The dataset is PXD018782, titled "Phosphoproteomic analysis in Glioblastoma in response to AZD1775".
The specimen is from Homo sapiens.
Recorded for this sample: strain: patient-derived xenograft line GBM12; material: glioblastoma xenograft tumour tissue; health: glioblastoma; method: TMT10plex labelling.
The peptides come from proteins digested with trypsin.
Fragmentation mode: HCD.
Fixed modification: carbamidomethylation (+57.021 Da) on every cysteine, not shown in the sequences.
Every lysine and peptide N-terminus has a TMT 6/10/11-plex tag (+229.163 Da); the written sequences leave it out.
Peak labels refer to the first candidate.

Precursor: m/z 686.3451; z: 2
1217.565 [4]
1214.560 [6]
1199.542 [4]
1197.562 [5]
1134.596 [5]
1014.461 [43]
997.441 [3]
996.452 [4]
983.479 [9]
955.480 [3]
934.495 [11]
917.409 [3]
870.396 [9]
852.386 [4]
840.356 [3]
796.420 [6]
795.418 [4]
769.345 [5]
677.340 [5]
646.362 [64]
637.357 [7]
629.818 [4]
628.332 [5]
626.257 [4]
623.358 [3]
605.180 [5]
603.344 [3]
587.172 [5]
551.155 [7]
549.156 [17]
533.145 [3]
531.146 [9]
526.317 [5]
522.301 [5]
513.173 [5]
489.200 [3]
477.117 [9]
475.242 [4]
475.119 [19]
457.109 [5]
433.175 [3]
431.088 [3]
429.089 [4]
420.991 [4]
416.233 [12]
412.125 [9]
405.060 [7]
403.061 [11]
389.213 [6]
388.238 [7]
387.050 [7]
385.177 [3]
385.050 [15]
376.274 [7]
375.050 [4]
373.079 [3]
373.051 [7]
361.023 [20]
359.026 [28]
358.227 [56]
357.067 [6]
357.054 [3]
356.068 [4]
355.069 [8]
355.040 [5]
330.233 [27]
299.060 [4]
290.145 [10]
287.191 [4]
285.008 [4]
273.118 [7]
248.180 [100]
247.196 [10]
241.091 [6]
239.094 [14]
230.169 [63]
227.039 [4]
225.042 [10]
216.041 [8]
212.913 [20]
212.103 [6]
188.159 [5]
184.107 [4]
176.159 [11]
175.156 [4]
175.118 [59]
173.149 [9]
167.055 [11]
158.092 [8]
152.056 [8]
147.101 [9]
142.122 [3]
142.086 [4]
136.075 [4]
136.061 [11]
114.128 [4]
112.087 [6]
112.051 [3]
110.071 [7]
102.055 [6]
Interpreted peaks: Imm-R-NH3 = 112.087, Imm-Y = 136.075, y1-NH3 = 158.092, y1 = 175.118, Imm-Y(ph) = 216.041, whole tag = 230.169, y2-NH3 = 273.118, y2 = 290.145, a1 = 330.233, b1 = 358.227, y3 = 389.213, internal PAY(+79.97) = 412.125, internal PAY(+79.97)T = 513.173, b3 = 526.317, y5 = 603.344, internal PAY(+79.97)TL = 626.257, parent-H3PO4^2 = 637.357, parent-H2O^2 = 677.340, b4 = 769.345, b5-H2O = 852.386, b5 = 870.396, y7 = 917.409, a6 = 955.480, b6 = 983.479, y8-H2O = 996.452, y8-NH3 = 997.441, y8 = 1014.461, b8 = 1197.562
ID: QPAY(+79.97)TLVDR, probability 99%
Mods: phosphorylation on Y4; Calculated mass: 1370.6798 Da; Mass error: -3.0 ppm; Share of listed intensity explained: 36%; Bond coverage: 8 of 8; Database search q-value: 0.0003; Protein's organism: Homo sapiens